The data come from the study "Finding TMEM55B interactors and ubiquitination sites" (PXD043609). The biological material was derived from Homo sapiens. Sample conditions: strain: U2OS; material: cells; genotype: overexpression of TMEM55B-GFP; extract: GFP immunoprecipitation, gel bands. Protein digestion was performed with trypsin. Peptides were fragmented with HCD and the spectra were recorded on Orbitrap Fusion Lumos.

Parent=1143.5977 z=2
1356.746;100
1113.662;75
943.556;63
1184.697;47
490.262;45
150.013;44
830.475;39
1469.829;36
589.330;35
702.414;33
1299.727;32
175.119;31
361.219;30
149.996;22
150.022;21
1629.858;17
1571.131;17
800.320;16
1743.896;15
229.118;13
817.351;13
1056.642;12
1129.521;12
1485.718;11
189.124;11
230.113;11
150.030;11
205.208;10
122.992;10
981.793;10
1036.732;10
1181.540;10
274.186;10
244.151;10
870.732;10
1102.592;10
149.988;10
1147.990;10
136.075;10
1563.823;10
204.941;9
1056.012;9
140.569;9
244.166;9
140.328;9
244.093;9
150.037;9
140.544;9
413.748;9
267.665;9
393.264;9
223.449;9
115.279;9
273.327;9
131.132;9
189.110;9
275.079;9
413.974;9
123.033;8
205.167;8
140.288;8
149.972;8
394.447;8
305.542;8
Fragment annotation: y1+ at 175.119, y2+ at 274.186, y3+ at 361.219, y4+ at 490.262, y5+ at 589.330, y6+ at 702.414, y7+ at 830.475, y8+ at 943.556, y9+ at 1056.642, y10+ at 1113.662, y11+ at 1184.697, y12+ at 1299.727, y13+ at 1356.746, y14+ at 1469.829, y15+ at 1629.858, y16+ at 1743.896, b2+ at 229.118, b7+ at 817.351, b7-NH3+ at 800.320, internal GDA at 244.093, internal NC(cam) at 275.079
Leading candidate: LDLSNNC(cam)LGDAGILQLVESVR
ID confidence: 0.99
Chemical formula: C96H164N28O34S; Calculated mass: 2285.1685 Da; Error: +5.4 ppm; Explained intensity: 59%; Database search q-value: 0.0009; Source protein: Ribonuclease inhibitor (RNH1, P13489); Residues: 403-423; Protein's organism: Homo sapiens; Precursor neutral mass: 2285.181 Da